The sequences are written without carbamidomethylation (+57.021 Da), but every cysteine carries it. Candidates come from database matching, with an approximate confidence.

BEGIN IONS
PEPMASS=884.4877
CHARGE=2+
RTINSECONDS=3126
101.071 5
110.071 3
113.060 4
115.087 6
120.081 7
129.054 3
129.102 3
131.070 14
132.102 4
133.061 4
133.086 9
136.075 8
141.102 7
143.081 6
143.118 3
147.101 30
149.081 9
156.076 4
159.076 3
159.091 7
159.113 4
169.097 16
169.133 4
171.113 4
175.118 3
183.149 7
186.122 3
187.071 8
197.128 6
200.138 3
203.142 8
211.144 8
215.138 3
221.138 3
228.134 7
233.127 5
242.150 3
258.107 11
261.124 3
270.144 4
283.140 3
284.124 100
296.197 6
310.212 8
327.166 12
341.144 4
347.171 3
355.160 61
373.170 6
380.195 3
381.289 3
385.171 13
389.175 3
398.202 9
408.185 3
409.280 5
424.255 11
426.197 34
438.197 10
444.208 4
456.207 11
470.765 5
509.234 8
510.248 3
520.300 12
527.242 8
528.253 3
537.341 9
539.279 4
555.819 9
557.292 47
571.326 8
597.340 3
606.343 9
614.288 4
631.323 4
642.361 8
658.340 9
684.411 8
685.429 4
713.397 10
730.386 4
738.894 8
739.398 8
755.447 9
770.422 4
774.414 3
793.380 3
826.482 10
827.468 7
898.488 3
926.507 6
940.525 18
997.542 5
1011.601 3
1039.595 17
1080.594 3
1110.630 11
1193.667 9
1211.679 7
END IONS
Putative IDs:
1. LPVVQFAAGGVATPADAAL 99%
Mods: none; Elemental formula: C81H130N20O24; Monoisotopic mass: 1766.9567 Da; Error: +2.4 ppm; Bond coverage: 13 of 18; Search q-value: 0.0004; Neutral mass: 1766.961 Da; Cleavage: one end was not made by the enzyme; Stretches of unproven order: L1-P2, P14-A17
Peak labels: 101.07 imm(Q); 120.08 imm(F); 132.10 y1; 183.15 a2; 203.14 y2; 211.14 b2; 228.13 int. GVA; 258.11 int. ADA; 270.14 int. ATP; 284.12 int. PAD; 296.20 int. PVV; 310.21 b3; 347.17 int. QFA; 355.16 int. PADA; 385.17 int. TPAD; 409.28 b4; 424.26 int. PVVQ; 426.20 int. PADAA; 537.34 b5; 539.28 y6-H2O; 557.29 y6; 571.33 int. PVVQF; 642.36 int. PVVQFA; 658.34 y7; 684.41 b6; 755.45 b7; 826.48 b8; 940.53 b10; 1011.60 a11; 1039.60 b11; 1110.63 b12; 1193.67 b13-H2O; 1211.68 b13

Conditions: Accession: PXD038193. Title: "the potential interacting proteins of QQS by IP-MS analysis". Organism of origin: Arabidopsis thaliana. Conditions of this sample: material: anthers; time: flower stage 12-15; genotype: QQS overexpression (35S:QQS-GFP); extract: anti-GFP immunoprecipitation. The enzyme used for digestion was trypsin. MS/MS on LTQ, fragmentation by HCD.